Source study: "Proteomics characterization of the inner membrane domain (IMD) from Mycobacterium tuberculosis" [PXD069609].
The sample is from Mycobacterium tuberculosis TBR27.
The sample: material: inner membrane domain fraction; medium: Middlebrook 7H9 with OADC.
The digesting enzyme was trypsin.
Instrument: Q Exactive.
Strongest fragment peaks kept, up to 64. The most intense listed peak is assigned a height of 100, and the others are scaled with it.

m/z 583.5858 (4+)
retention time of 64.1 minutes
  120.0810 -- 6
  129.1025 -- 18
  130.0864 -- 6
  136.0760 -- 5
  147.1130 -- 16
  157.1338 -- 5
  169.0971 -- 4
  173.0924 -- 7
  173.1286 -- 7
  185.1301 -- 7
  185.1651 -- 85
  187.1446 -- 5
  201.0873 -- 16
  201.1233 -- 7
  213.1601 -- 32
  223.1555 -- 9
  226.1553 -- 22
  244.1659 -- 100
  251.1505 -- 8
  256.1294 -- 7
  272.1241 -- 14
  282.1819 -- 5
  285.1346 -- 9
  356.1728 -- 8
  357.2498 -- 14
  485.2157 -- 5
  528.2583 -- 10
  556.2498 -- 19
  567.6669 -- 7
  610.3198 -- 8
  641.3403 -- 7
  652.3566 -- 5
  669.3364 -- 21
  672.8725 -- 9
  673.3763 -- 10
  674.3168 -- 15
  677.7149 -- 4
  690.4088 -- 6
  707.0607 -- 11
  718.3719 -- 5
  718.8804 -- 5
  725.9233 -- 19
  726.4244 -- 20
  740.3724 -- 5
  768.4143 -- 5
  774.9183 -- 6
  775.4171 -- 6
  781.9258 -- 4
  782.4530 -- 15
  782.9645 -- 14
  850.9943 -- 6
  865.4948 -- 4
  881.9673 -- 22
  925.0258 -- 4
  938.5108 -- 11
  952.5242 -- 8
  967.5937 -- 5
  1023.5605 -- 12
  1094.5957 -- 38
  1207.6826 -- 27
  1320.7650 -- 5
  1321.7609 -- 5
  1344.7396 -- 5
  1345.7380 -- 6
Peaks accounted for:
244.1659 y2
185.1651 a2
213.1601 b2
226.1553 y2-H2O
726.4244 y15++ isotope
725.9233 y15++
129.1025 y1-H2O
147.1130 y1
201.0873 internal AE
357.2498 y3
272.1241 internal AEA
1023.5605 b10
707.0607 y21+++
285.1346 internal FH
223.1555 internal HI-CO
356.1728 internal AFH
952.5242 b9
251.1505 internal HI
567.6669 y17+++
173.0924 internal AE-CO
185.1301 internal LA
775.4171 b16++ isotope
120.0810 Imm-F
774.9183 b16++
850.9943 y17++
690.4088 y14++
130.0864 y1-NH3
157.1338 internal LA-CO
485.2157 internal EAFH
Peptide candidates:
* VLAEAFHIAASGRPGAVLVDIPK (confidence 0.90)
Elemental formula: C107H175N29O29 | Calculated mass: 2330.3111 Da | Bond coverage: 9 of 22 | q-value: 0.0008 | Source protein: Acetolactate synthase large subunit IlvB1 (ilvB1, P9WG41) | Location: 175-197 | Precursor neutral mass: 2330.314 Da | Stretches of unproven order: V1-L2, A3-F6, H7-I8, S11-A16, V17-D20